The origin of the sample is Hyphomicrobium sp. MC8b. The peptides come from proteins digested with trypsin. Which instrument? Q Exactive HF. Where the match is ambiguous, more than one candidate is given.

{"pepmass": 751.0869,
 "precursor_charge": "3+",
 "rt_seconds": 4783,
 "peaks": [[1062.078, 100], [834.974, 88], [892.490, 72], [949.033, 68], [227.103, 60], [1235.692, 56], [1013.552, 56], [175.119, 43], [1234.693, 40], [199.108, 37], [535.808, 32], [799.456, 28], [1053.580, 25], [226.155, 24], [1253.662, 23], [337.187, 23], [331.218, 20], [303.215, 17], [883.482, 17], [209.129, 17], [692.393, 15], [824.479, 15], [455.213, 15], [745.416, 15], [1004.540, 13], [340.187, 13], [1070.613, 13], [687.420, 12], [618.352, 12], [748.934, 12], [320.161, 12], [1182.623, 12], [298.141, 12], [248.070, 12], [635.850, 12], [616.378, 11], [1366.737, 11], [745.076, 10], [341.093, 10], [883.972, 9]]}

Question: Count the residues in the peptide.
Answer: Peptide length = 20 residues.

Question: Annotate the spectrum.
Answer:
mz,ion
175.119,y1+
331.218,y2+
1070.613,y9+
535.808,y9++
635.850,y11++
692.393,y12++
748.934,y13++
799.456,y14++
834.974,y15++
892.490,y16++
949.033,y17++
1013.552,y18++
1062.078,y19++
226.155,b2+
883.482,y7-NH3+
1053.580,y9-NH3+
1182.623,y10-NH3+
1253.662,y11-NH3+
1366.737,y12-NH3+
883.972,y16-NH3++
1004.540,y18-H2O++
209.129,b2-NH3+
337.187,b3-H2O+
745.076,precursor-H2O+++
745.416,precursor-NH3+++
199.108,int PE-CO
227.103,int PE
340.187,int PEI
455.213,int PEID

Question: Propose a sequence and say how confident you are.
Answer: KPEIDATLIAEGIAQQLERR (99%)

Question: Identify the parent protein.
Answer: Small ribosomal subunit protein uS3 (rpsC, A0A1I7NCT6, Hyphomicrobium facile), residues 108 to 127; the same sequence is also encoded elsewhere (other genes: 1).

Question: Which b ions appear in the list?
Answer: b2.

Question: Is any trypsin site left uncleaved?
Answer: The peptide has 1, after R19.